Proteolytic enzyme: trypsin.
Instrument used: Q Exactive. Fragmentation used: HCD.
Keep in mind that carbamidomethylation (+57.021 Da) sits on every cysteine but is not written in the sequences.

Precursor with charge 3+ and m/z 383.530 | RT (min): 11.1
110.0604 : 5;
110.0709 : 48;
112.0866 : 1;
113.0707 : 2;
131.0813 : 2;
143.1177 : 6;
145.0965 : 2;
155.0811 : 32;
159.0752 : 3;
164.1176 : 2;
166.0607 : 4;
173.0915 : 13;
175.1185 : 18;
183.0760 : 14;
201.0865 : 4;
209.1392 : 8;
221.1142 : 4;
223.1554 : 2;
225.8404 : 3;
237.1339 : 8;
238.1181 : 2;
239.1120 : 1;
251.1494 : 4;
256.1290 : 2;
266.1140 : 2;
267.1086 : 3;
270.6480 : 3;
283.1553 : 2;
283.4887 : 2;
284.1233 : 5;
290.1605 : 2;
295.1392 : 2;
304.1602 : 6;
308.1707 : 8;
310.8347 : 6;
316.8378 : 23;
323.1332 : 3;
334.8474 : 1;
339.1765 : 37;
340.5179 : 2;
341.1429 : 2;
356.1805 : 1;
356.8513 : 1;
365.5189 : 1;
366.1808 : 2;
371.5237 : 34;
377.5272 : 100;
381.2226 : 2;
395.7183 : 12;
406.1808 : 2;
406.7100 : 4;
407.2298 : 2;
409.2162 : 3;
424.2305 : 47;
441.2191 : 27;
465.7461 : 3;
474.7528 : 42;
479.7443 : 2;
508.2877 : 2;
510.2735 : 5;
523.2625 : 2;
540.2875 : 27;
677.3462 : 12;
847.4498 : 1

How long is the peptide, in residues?
10 amino acid residues.

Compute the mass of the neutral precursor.
By the relation M = (m/z − 1.00728) × 3, M is 1147.568 Da.

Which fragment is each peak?
175.1185: y1 +R
304.1602: y2 +E
441.2191: y3 +H
221.1142: y3++
540.2875: y4 +V
270.6480: y4++
677.3462: y5 +H
339.1765: y5++
395.7183: y6++ +L
847.4498: y7 +G
424.2305: y7++
283.1553: y7+++
474.7528: y8++ +T
316.8378: y8+++
510.2735: y9++ +A
340.5179: y9+++
201.0865: b2 +EA
523.2625: y4-NH3
465.7461: y8-H2O++
183.0760: b2-H2O
284.1233: b3-H2O
341.1429: b4-H2O
173.0915: a2
377.5272: parent-H2O+++
131.0813: internal TG-CO
159.0752: internal TG
209.1392: internal HV-CO
223.1554: internal LH-CO
237.1339: internal HV
239.1120: internal HE-CO
251.1494: internal LH
267.1086: internal HE
308.1707: internal GLH
409.2162: internal TGLH
110.0709: imm(H)
112.0866: imm(R-NH3)

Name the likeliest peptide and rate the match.
EATGLHVHER [confident, 99%]